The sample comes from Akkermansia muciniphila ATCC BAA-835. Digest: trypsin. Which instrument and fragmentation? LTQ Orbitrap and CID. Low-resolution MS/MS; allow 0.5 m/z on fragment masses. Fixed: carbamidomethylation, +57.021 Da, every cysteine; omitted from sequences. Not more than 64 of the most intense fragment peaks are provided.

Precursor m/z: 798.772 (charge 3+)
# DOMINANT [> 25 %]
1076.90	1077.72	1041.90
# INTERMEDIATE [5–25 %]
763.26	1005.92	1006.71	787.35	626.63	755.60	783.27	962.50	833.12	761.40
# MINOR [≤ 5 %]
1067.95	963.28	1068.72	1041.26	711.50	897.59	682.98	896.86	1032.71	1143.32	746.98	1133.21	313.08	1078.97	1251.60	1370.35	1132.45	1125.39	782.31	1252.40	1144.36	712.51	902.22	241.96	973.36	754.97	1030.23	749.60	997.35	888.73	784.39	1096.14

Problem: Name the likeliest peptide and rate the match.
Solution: {"IQAASMQTAAGIPKQDPQLIKGK": "fairly high"}

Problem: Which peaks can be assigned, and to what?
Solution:
y11: 1251.60
y11^2: 626.63
y12^2: 682.98
y13^2: 711.50
y14^2: 746.98
y16^2: 833.12
y17^2: 896.86
y18^2: 962.50
y19^2: 1005.92
y20^2: 1041.90
y21^2: 1076.90
y22^3: 761.40
b3: 313.08
y11 M+1: 1252.40